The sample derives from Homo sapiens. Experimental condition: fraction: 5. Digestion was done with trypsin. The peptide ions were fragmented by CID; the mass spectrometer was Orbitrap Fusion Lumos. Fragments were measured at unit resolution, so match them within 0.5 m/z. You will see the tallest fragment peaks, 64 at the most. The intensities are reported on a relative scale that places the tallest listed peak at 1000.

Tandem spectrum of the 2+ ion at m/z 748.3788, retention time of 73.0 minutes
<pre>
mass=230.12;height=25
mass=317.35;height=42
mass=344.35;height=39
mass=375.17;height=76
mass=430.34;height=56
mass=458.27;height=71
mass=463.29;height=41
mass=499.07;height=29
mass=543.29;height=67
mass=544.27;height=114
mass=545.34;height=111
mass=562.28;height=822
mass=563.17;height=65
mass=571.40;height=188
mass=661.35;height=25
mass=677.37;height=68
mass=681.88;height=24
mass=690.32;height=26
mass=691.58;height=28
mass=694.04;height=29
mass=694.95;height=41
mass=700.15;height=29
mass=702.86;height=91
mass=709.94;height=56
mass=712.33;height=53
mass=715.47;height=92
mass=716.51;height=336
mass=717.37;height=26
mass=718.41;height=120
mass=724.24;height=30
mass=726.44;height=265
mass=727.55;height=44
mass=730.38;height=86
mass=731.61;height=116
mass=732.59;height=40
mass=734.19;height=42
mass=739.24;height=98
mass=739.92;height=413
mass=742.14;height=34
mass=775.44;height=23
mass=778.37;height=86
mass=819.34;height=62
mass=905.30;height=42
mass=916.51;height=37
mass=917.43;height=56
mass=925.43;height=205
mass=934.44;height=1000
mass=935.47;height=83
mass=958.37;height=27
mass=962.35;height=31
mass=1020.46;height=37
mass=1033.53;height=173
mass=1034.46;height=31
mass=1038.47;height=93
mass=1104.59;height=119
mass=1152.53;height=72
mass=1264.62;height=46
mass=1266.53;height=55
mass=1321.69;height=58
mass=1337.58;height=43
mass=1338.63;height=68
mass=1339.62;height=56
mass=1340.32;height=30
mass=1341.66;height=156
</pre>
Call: (+229.16)-NNLFTDVAC(+57.02)GR
Confidence: 99%
PTMs: a TMT 6/10/11-plex tag on the N-terminus and carbamidomethylation on C9
Calculated monoisotopic mass: 1494.7452 Da
Explained intensity: 60%
Backbone bonds with an ion: 10 of 10
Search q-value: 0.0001
Precursor neutral mass: 1494.743 Da
Order not shown by the fragments: none
Matched peaks: 344.35 is b_1+; 375.17 is y_3-NH3+; 430.34 is a_2+; 458.27 is b_2+; 543.29 is a_3+; 544.27 is y_5-H2O+; 562.28 is y_5+; 563.17 is y_5+ isotope; 571.40 is b_3+; 677.37 is y_6+; 690.32 is a_4+; 718.41 is b_4+; 739.24 is p-H2O++; 778.37 is y_7+; 819.34 is b_5+; 916.51 is b_6-H2O+; 917.43 is b_6-NH3+; 925.43 is y_8+; 934.44 is b_6+; 935.47 is b_6+ isotope; 1020.46 is y_9-H2O+; 1033.53 is b_7+; 1034.46 is b_7+ isotope; 1038.47 is y_9+; 1104.59 is b_8+; 1152.53 is y_10+; 1264.62 is b_9+; 1321.69 is b_10+